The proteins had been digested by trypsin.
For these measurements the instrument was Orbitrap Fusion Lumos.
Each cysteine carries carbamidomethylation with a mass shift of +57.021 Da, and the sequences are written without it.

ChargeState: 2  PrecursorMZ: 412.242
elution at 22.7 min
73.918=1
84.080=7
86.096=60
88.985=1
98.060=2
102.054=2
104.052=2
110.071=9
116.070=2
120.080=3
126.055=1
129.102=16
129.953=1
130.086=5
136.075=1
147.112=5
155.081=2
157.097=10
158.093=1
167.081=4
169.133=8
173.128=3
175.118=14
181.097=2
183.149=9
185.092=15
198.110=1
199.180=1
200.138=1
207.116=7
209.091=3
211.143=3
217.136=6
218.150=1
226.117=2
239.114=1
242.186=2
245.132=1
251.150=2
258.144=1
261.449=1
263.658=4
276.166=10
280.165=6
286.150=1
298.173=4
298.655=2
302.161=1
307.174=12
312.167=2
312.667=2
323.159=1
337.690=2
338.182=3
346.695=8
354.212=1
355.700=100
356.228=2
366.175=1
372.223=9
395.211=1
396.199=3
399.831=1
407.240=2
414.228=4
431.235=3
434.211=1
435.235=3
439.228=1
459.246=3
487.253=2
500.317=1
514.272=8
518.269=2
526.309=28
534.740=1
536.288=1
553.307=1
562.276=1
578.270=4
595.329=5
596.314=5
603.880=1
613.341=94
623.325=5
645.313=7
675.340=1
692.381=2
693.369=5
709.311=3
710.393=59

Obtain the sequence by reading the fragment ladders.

Precursor record: m/z 412.242 | charge 2+ | neutral mass 822.469 Da.

Beginning at water plus a proton (19.018), read the y ions from the C-terminus:
y1 175.118: +156.100 = R
y2 276.166: +101.048 = T
y4 526.309: +250.143 = a gap consistent with H + L/I
y5 613.341: +87.032 = S
y6 710.393: +97.052 = P
Mass difference, last y ion to MH+: 113.08 = L/I

In the b series, reading runs from the N-terminus and begins at a proton (1.007):
b2 211.143: +210.136 = a gap consistent with L/I + P
b3 298.173: +87.030 = S

So far the sequence reads LPS{250.143}TR, with masses in place of the unread parts. L stands for leucine or isoleucine, which have the same mass.

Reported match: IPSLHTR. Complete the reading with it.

250.143 = LH (calculated 250.143)
Peptide mass: 822.471 Da (calculated).

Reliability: high
Identified fragments: y1 = 175.118, y2 = 276.166, y4 = 526.309, y4^2 = 263.658, y5 = 613.341, y5^2 = 307.174, y6 = 710.393, y6^2 = 355.700, b2 = 211.143, b3 = 298.173, y1-NH3 = 158.093, y3-H2O = 395.211, y3-NH3 = 396.199, y5-H2O = 595.329, y5-NH3 = 596.314, y6-H2O = 692.381, y6-NH3 = 693.369, y6-H2O^2 = 346.695, b3-H2O = 280.165, a2 = 183.149, int. PS-CO = 157.097, int. PS-H2O = 167.081, int. PS = 185.092, int. HT = 239.114, int. LH = 251.150, int. SLH = 338.182, int. PSLH = 435.235, int. SLHT = 439.228, imm(L/I) = 86.096, imm(H) = 110.071